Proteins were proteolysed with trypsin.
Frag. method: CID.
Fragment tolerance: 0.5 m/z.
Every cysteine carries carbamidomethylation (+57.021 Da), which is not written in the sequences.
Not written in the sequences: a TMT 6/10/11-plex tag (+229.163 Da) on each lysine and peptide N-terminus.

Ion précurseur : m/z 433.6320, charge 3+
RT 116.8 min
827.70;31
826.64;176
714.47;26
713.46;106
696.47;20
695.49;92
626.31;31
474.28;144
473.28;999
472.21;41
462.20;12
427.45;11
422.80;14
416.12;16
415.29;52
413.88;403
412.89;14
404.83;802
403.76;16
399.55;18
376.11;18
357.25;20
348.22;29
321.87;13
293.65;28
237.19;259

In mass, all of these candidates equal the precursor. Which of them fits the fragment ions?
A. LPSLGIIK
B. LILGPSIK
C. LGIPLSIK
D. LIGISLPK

Pick D, LIGISLPK. How many b and y ions match? 1 for A, 2 for B, 1 for C and 7 for D.

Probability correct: 98%
Interpreted peaks:
237.19: y2^2+
293.65: y3^2+
348.22: b5-H2O^2+
357.25: b5^2+
404.83: b6-H2O^2+
413.88: b6^2+
473.28: y2
474.28: y2 isotope
626.31: b4
695.49: b5-H2O
696.47: b5-H2O isotope
713.46: b5
714.47: b5 isotope
826.64: b6
827.70: b6 isotope